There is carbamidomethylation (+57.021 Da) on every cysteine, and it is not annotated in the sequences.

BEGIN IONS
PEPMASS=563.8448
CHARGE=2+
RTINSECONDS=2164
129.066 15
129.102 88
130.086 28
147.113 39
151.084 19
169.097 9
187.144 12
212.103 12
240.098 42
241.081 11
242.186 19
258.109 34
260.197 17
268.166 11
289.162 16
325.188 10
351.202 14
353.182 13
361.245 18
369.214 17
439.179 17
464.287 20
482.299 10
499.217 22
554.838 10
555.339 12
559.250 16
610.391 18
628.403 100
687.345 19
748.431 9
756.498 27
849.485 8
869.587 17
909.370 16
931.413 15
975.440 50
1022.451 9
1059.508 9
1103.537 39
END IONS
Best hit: Q[Deamidated]QIKPAVTIK
Estimated probability: 55%
Other contenders: QQ[Deamidated]IKPAVTIK (prob. 45%)
Protein's organism: Homo sapiens
Measured neutral mass: 1125.675 Da
Annotation (first sequence): y1-H2O at 129.102, y1-NH3 at 130.086, y1 at 147.113, int. PA at 169.097, b2-H2O at 240.098, b2-NH3 at 241.081, y2-H2O at 242.186, b2 at 258.109, y2 at 260.197, int. PAV at 268.166, b6-H2O(2+) at 325.188, b3-H2O at 353.182, y3 at 361.245, int. PAVT at 369.214, int. PAVTI at 482.299, prec-H2O(2+) at 554.838, prec-H2O(2+)+i at 555.339, y6-H2O at 610.391, y6 at 628.403, b7-H2O at 748.431, y7 at 756.498, b8-H2O at 849.485, y8 at 869.587

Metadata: The analysed material came from Homo sapiens. The digest was prepared with trypsin. For these spectra the fragmentation method was HCD.